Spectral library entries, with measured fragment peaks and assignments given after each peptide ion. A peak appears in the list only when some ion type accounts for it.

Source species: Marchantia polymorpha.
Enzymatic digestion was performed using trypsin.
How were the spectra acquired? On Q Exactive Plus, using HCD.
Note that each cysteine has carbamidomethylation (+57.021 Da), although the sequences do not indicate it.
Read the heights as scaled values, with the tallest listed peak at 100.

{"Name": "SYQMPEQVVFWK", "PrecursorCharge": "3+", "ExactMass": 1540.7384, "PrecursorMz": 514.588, "productMz": [101.071,102.055,104.053,120.081,129.102,130.086,136.075,147.112,159.091,199.107,199.143,223.107,227.102,232.110,251.102,260.106,306.160,333.191,334.153,346.211,355.160,379.160,454.227,480.259,508.266,510.200,516.778,579.327,607.253,678.395,789.429,806.452,935.495,1032.540], "ab": [85,23,14,24,16,13,25,24,38,16,7,100,38,10,31,8,10,61,15,8,36,80,8,57,9,25,22,58,8,35,12,17,8,12], "ann": ["imm. Q","imm. E","imm. M","imm. F","y1-H2O","y1-NH3","imm. Y","y1","imm. W","internal PE-CO","internal VV","a2","internal PE","internal QM-CO","b2","internal QM","internal FW-CO","y2","internal FW","internal VVF","internal PEQ","b3","internal PEQV","y3","y8-NH3++","b4","y8++","y4","b5","y5","y6-NH3","y6","y7","y8"]}
Est. probability: 99%

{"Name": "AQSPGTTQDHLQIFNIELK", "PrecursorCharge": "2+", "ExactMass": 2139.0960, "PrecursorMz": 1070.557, "productMz": [129.102,147.113,183.076,200.103,260.197,287.135,371.229,389.239,502.323,600.258,616.365,763.436,876.512,878.963,918.486,927.491,940.959,962.001,971.007,1004.576,1023.449,1061.552,1062.048,1117.663,1136.535,1254.721,1264.590,1369.746,1377.675,1497.796,1524.739,1598.858,1751.876,1853.972], "ab": [11,12,7,27,33,16,16,23,11,10,18,21,10,6,10,100,8,10,49,13,6,17,28,10,8,13,10,8,11,6,7,6,6,6], "ann": ["y1-H2O","y1","b2-NH3","b2","y2","b3","y3-H2O","y3","y4","internal PGTTQD","y5","y6","y7","y15++","y16-H2O++","y16++","b17++","y17-H2O++","y17++","y8","b10","precursor-H2O++","precursor-NH3++","y9","b11","y10","b12","y11","b13","y12","b14","y13","b16","y16"]}
Est. probability: 99%

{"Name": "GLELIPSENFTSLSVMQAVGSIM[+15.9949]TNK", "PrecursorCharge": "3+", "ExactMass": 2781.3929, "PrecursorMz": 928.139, "productMz": [104.053,129.102,143.117,171.112,243.133,260.106,261.155,300.154,356.218,362.202,385.243,395.227,413.238,428.175,498.327,509.237,526.322,575.242,622.322,676.290,702.377,709.353,766.373,801.446,865.441,872.479,936.478,1047.514,1064.536,1129.042,1195.576,1381.676], "ab": [7,5,19,41,12,8,7,77,5,12,16,10,100,7,22,16,36,9,6,7,12,12,51,7,28,7,22,6,11,18,15,10], "ann": ["imm. M","y1-H2O","a2","b2","internal LE","internal MQ","y2","b3","internal LEL","y3","a4","b4-H2O","b4","internal PSEN","a5","y4","b5","internal PSENF","y5","internal PSENFT","y7-CH4SO","y6","y7","y8-CH4SO","y8","y9-CH4SO","y9","y10-NH3","y10","y21++","y11","y13"]}
Est. probability: 99%

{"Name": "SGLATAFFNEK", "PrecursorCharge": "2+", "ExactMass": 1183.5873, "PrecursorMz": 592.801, "productMz": [120.081,129.102,145.061,147.112,185.128,240.133,258.144,329.182,390.198,455.222,684.334,755.370,856.417,909.440,927.456], "ab": [51,26,16,16,12,13,100,17,31,17,44,49,75,16,67], "ann": ["imm. F","y1-H2O","b2","y1","internal LA","b3-H2O","b3","b4","y3","y8-H2O++","y5","y6","y7","b9","y8"]}
Est. probability: 99%

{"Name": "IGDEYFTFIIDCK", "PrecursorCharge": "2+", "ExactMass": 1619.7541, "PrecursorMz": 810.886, "productMz": [120.080,129.102,136.075,143.117,147.112,171.112,173.056,217.081,245.075,286.138,293.113,302.097,307.142,387.185,408.137,415.181,422.168,465.159,535.252,550.249,578.243,648.334,795.402,896.451,1043.519,1206.576,1507.670], "ab": [28,16,28,12,19,26,12,11,30,58,16,33,100,22,18,25,77,23,62,14,12,33,42,81,81,37,26], "ann": ["imm. F","y1-H2O","imm. Y","a2","y1","b2","internal GD","internal DE-CO","internal DE","b3","internal EY","internal GDE","y2","a4","internal DEY","b4","y3","internal GDEY","y4","a5","b5","y5","y6","y7","y8","y9","y12"]}
Est. probability: 99%

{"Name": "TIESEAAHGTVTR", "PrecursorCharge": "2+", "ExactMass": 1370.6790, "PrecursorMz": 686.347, "productMz": [110.071,175.119,187.144,215.139,217.081,243.134,276.167,288.120,328.114,335.686,344.179,346.124,406.722,417.164,431.214,476.282,514.759,533.303,542.245,570.274,579.280,613.281,635.826,670.360,677.344,684.321,741.399,812.436,839.391,941.480,1028.510,1139.532,1157.551], "ab": [5,10,100,46,5,3,4,4,6,5,10,3,5,3,3,5,22,34,6,19,39,4,9,40,13,5,31,35,4,14,37,5,55], "ann": ["imm. H","y1","a2","b2","internal ES","internal IE","y2","internal SEA","internal ESE-H2O","y6++","b3","internal ESE","y8++","internal ESEA","b4","y4","y10++","y5","b5-H2O","y11-H2O++","y11++","b6-H2O","y12++","y6","precursor-H2O++","b7-H2O","y7","y8","b8","y9","y10","y11-H2O","y11"]}
Est. probability: 99%